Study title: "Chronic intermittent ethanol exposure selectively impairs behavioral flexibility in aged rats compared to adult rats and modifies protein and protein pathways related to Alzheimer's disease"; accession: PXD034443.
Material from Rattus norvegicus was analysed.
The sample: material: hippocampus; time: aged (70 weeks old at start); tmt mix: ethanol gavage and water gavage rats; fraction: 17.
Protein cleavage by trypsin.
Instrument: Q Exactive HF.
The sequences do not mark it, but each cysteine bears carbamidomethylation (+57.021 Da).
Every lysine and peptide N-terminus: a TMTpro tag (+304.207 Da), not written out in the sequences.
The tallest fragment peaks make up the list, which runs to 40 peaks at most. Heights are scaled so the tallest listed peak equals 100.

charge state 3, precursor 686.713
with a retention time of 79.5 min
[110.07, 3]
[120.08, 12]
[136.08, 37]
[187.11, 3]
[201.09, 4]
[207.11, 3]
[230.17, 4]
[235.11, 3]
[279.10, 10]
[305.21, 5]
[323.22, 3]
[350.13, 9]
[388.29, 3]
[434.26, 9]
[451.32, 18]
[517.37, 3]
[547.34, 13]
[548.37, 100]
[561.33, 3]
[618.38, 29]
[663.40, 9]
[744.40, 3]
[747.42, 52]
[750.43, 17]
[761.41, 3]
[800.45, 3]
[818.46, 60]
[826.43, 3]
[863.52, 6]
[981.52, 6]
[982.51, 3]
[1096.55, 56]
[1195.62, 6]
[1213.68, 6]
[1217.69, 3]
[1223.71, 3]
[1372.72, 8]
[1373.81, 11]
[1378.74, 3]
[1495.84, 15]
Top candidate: EIAEAYDVLSDPK
How sure: secure
Elemental formula: C80[13C]14H150N16[15N]4O30
Calculated mass: 2057.1178 Da
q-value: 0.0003
Protein match: DnaJ heat shock protein family (Hsp40) member B5 (Dnajb5, A0A0G2K9H9)
Protein positions: 119-131
Protein's organism: Rattus norvegicus
Order not shown by the fragments: none
Peak identities: immonium Y 136.08, internal-AE 201.09, internal-AY-CO 207.11, internal-AY 235.11, internal-YD 279.10, cleaved tag 305.21, internal-AYD 350.13, b1 434.26, y1 451.32, b2 547.34, y2 548.37, b3 618.38, y3 663.40, b4 747.42, y4 750.43, b5-H2O 800.45, b5 818.46, y5 863.52, b6 981.52, b7 1096.55, b8 1195.62